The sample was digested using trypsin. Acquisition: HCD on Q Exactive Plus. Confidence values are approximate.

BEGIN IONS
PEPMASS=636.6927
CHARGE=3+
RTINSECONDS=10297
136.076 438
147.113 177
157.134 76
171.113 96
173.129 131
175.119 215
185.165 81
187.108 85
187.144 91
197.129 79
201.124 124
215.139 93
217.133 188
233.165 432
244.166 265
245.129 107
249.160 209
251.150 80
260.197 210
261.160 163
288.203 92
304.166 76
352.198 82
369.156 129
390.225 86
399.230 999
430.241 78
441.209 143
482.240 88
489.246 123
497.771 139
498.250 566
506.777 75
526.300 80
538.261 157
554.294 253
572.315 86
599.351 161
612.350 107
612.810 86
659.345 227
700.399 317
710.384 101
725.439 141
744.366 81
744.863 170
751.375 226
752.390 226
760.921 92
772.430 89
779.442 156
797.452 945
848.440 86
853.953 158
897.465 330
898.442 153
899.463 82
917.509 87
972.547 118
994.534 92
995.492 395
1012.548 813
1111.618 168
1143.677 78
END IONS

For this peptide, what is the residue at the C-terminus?
K = lysine.

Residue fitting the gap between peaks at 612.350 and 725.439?
Gap: 113.089 | Match: leucine or isoleucine (L/I) | Residue mass: 113.084

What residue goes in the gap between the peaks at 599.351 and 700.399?
The two peaks differ by 101.048; this matches threonine (T), residue mass 101.048.

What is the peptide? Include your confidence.
LFTIHLTADVPTQNLPK
Estimated probability: 0.99

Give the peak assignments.
y1 (147.113) | internal-TI-CO (187.144) | internal-VP (197.129) | internal-TI (215.139) | a2 (233.165) | y2 (244.166) | internal-IH (251.150) | b2 (261.160) | internal-TIH (352.198) | y7-H2O 2+ (390.225) | y7 2+ (399.230) | internal-PTQN (441.209) | b9-H2O 2+ (497.771) | b9 2+ (506.777) | internal-PTQNL (554.294) | y5 (599.351) | b5 (612.350) | y6 (700.399) | b13-H2O 2+ (710.384) | b6 (725.439) | y7-H2O (779.442) | y7 (797.452) | b9-H2O (994.534) | b9 (1012.548) | b10 (1111.618)

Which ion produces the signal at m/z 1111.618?
m/z 1111.618 is labelled b10, which refers to the first 10 residues (LFTIHLTADV), charge 1+.

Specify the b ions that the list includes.
b2, b5, b6, b9 and b10.

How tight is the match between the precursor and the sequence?
Calculation gives m/z 636.6912, hence an error of +2.4 ppm.

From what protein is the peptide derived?
E3 ubiquitin-protein ligase Smurf1 (Smurf, Q9V853), residues 1009 to 1025.